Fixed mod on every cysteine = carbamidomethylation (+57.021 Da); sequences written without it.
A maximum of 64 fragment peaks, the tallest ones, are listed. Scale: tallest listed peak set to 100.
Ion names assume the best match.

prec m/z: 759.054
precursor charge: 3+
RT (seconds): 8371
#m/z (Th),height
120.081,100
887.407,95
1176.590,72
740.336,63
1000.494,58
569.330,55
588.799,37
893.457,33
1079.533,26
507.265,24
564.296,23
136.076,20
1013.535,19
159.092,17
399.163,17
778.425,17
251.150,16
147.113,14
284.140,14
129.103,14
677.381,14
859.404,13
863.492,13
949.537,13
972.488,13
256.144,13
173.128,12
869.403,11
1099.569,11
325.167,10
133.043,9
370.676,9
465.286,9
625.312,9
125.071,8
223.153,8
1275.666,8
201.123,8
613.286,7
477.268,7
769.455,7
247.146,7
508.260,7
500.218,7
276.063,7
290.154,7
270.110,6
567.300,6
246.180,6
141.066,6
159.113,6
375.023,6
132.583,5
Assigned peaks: y1 = 147.113, y4 = 477.268, y5 = 564.296, y6 = 677.381, y7 = 778.425, y8 = 893.457, y9 = 1079.533, y10 = 1176.590, y10^2 = 588.799, y11 = 1275.666, b2 = 251.150, b4 = 465.286, b5 = 625.312, b6 = 740.336, b6^2 = 370.676, b7 = 887.407, b8 = 1000.494, b9 = 1099.569, y1-18 = 129.103, b7-18 = 869.403, a2 = 223.153, internal-LS-28 = 173.128, internal-LS = 201.123, internal-PW-28 = 256.144, internal-CD = 276.063, internal-PW = 284.140, internal-PWD = 399.163, imm(F) = 120.081, imm(C(cam)) = 133.043, imm(W) = 159.092
Putative peptide: HITLCDFIVPWDTLSTTQK, confident
Calculated monoisotopic mass: 2274.1355 Da | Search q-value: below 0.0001 | From protein: Metalloproteinase inhibitor 2 (TIMP2, P16035) | Taxon: Homo sapiens | Precursor neutral mass: 2274.140 Da | Residues whose order the peaks leave open: H1-I2, T3-L4, T16-Q18

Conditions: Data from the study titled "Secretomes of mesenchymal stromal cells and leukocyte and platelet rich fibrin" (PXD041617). Sample from Homo sapiens. Sample details: material: L-PRF conditioned medium; extract: conditioned medium, 3 kDa ultrafiltration. The peptides result from digestion with trypsin. Instrument: LTQ Orbitrap Elite (fragmentation by HCD).